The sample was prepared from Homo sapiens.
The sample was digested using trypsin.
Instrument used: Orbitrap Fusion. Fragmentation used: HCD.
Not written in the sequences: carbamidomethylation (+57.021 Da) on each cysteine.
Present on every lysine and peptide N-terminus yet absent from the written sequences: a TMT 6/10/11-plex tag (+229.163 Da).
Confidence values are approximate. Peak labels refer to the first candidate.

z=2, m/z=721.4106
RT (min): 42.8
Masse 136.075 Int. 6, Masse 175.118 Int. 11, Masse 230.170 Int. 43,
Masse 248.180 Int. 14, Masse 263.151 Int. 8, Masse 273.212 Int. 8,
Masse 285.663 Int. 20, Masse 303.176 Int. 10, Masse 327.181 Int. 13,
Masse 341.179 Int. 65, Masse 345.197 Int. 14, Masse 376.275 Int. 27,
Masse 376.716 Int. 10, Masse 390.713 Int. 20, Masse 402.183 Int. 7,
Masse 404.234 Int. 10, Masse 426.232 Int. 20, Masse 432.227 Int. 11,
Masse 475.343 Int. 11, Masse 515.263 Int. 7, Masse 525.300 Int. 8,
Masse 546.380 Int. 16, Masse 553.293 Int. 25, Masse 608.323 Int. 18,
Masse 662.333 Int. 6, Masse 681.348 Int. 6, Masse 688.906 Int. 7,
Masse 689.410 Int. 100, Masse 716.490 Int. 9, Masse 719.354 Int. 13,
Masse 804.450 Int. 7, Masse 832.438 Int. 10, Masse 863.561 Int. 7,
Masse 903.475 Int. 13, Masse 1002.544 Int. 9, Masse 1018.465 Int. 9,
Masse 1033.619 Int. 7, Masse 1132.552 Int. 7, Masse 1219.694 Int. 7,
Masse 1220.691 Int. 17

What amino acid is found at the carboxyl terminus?
Lysine, symbol K.

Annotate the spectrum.
376.275 is y1 +K, 475.343 is y2 +V, 546.380 is y3 +A, 716.490 is y5 +GI, 863.561 is y6 +F, 345.197 is b1 +D, 432.227 is b2 +S, 1033.619 is y8-CH4SO, 515.263 is b3-CH4SO, 662.333 is b4-CH4SO, 719.354 is b5-CH4SO, 832.438 is b6-CH4SO, 903.475 is b7-CH4SO, 1002.544 is b8-CH4SO, 404.234 is a2, 689.410 is precursor-CH4SO²⁺, 230.170 is cleaved tag

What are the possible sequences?
  DSM(+15.99)FGIAVK, 0.99

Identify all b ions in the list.
b1 and b2.

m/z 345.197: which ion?
The ion observed at m/z 345.197 is b1. It represents the first residue (D), charge 1+.